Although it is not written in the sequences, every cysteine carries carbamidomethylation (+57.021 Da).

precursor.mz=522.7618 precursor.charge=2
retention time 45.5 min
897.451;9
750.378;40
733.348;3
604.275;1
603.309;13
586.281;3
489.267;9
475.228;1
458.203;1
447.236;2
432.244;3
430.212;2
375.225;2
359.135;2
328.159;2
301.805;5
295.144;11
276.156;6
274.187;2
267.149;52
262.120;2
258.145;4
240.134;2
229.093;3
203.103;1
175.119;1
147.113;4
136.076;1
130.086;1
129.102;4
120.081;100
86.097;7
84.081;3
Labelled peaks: y1 +K (147.113) | y2 +E (276.156) | y3 +V (375.225) | y4 +G (432.244) | y5 +G (489.267) | y6 +N (603.309) | y7 +F (750.378) | y8 +F (897.451) | b2 +FF (295.144) | y1-H2O (129.102) | y1-NH3 (130.086) | y2-H2O (258.145) | y6-NH3 (586.281) | y7-NH3 (733.348) | a2 (267.149) | int. NGG (229.093) | int. FN (262.120) | int. NGGV (328.159) | imm. K-NH3 (84.081) | imm. F (120.081)
Candidate: FFFNGGVEK
Confidence: 99%
Modifications: none; Precursor mass error: +1.4 ppm; Intensity explained: 90%; Backbone bonds with an ion: 8 of 8; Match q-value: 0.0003; Source protein: 2,3-bisphosphoglycerate-independent phosphoglycerate mutase (SMACR_03693, A0A8S9A4J1); Position in protein: 341-349; Species: Sordaria macrospora; Measured neutral mass: 1043.509 Da; Termini: one end was not made by the enzyme; Order not fixed by the main ion series: none

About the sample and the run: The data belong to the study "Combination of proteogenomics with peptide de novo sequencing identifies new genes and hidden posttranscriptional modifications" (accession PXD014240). Species: Sordaria macrospora. Sample conditions: strain: R19027 (wild type); genotype: wild type; genome: PRJNA391581; material: mycelium; time: 7 days; medium: BMM liquid medium; method: trypsin digestion, pH 8. The proteins underwent trypsin digestion.